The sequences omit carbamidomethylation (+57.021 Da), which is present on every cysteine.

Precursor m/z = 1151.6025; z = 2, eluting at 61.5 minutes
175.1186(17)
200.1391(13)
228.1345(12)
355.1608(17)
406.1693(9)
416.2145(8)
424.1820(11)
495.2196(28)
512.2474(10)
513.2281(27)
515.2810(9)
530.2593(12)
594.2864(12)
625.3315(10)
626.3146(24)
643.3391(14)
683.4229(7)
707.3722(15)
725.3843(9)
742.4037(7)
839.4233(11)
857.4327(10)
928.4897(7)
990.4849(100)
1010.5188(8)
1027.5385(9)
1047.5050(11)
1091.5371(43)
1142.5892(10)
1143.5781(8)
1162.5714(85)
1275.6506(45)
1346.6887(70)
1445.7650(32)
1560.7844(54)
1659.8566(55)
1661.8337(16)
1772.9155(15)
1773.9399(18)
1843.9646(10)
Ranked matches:
1. QVGSSAIVDVAIATPGELSSSASR (prob. 99%)
Error: +4.0 ppm
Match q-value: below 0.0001
Protein: Cation efflux protein cytoplasmic domain-containing protein (PTTT1_LOCUS55249, A0A8J9U0V6)
Residues: 425-448
Precursor neutral mass: 2301.190 Da
Order not fixed by the main ion series: Q1-V2, G3-S5, P15-E17, S19-S23
Peak identities: 175.1186 = y1, 200.1391 = a2, 228.1345 = b2, 355.1608 = b4-NH3, 512.2474 = b6-H2O, 513.2281 = b6-NH3, 530.2593 = b6, 594.2864 = y6, 625.3315 = b7-H2O, 626.3146 = b7-NH3, 643.3391 = b7, 707.3722 = y7, 725.3843 = b8-NH3, 742.4037 = b8, 839.4233 = b9-H2O, 857.4327 = b9, 990.4849 = y10, 1010.5188 = b11-NH3, 1027.5385 = b11, 1091.5371 = y11, 1142.5892 = p-H2O^2, 1162.5714 = y12, 1275.6506 = y13, 1346.6887 = y14, 1445.7650 = y15, 1560.7844 = y16, 1659.8566 = y17, 1772.9155 = y18, 1843.9646 = y19

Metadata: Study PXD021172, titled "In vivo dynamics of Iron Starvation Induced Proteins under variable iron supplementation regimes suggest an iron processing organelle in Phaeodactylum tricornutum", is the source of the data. The sample material stems from Phaeodactylum tricornutum. The sample: material: cells. Enzyme used for proteolysis: trypsin. Recorded on Q Exactive Plus.